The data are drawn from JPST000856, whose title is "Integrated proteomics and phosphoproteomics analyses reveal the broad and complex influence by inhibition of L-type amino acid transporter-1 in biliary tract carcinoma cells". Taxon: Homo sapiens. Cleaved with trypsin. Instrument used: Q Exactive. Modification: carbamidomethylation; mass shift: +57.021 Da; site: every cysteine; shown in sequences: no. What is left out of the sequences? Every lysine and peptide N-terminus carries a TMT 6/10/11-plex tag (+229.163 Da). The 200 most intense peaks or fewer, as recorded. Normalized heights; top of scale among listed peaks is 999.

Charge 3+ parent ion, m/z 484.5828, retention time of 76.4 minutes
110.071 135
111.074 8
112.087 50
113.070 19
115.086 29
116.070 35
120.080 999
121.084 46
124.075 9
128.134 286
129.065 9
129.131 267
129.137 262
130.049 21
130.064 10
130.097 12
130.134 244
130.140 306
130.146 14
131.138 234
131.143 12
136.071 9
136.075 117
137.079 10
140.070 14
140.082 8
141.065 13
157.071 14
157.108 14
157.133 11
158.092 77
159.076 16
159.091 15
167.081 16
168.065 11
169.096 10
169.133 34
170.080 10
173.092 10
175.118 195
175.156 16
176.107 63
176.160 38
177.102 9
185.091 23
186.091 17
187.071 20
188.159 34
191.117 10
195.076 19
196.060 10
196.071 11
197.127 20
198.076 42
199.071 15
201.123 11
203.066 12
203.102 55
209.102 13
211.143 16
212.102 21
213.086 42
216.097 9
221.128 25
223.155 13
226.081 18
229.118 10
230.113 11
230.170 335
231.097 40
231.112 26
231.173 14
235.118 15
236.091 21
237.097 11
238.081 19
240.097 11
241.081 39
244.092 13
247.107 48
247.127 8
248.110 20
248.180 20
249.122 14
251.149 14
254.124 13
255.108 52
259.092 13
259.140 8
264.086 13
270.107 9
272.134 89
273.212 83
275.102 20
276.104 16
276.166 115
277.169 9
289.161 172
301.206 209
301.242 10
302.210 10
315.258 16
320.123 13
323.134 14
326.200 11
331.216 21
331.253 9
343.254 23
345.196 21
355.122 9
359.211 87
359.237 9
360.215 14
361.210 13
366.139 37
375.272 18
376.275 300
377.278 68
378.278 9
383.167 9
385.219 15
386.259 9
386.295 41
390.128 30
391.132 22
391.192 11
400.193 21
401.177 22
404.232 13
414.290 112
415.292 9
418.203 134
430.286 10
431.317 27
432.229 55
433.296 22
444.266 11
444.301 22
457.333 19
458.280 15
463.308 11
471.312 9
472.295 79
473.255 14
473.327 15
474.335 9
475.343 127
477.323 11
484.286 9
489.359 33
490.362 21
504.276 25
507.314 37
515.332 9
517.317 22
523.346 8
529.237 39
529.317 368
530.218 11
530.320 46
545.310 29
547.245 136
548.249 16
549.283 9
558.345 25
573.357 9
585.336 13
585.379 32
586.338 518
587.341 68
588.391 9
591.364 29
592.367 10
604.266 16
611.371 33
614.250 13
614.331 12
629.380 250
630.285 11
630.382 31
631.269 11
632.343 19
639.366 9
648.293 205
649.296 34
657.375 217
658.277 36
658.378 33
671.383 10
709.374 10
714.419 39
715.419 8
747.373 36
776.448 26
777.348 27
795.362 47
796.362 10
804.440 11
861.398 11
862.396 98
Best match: ALDGAFTEENR (confidence 99%)
Modified residues: only the fixed ones
Formula: C59[13C]4H99N16[15N]O22
Calculated monoisotopic mass: 1450.7255 Da
Intensity explained: 67%
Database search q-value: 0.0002
From protein: Talin-1 (TLN1, Q9Y490)
Protein positions: 1545-1555
Organism: Homo sapiens
Stretches of unproven order: none
Peak assignments: 112.087 [R-NH3 immonium] | 120.080 [F immonium] | 121.084 [F immonium M+1] | 128.134 [reporter ion] | 129.065 [int GA] | 129.131 [reporter ion] | 129.137 [reporter ion] | 130.134 [reporter ion] | 130.140 [reporter ion] | 130.146 [reporter ion] | 131.138 [reporter ion] | 131.143 [reporter ion] | 157.108 [y1-H2O] | 158.092 [y1-NH3] | 175.118 [y1] | 201.123 [int LD-CO] | 203.102 [int TE-CO] | 213.086 [int TE-H2O] | 216.097 [int EN-CO] | 221.128 [int FT-CO] | 226.081 [int EN-H2O] | 229.118 [int LD] | 230.170 [cleaved tag] | 231.097 [int TE] | 231.112 [int FT-H2O] | 231.173 [cleaved tag M+1] | 241.081 [int EE-H2O] | 244.092 [int EN] | 249.122 [int FT] | 259.092 [int EE] | 272.134 [y2-NH3] | 273.212 [a1] | 289.161 [y2] | 301.206 [b1] | 302.210 [b1 M+1] | 386.295 [a2] | 400.193 [y3-H2O] | 401.177 [y3-NH3] | 414.290 [b2] | 415.292 [b2 M+1] | 418.203 [y3] | 529.237 [y4-H2O] | 529.317 [b3] | 530.218 [y4-NH3] | 530.320 [b3 M+1] | 547.245 [y4] | 548.249 [y4 M+1] | 558.345 [a4] | 586.338 [b4] | 587.341 [b4 M+1] | 629.380 [a5] | 630.285 [y5-H2O] | 630.382 [a5 M+1] | 631.269 [y5-NH3] | 639.366 [b5-H2O] | 648.293 [y5] | 649.296 [y5 M+1] | 657.375 [b5] | 658.378 [b5 M+1] | 776.448 [a6] | 777.348 [y6-H2O] | 795.362 [y6] | 796.362 [y6 M+1] | 804.440 [b6]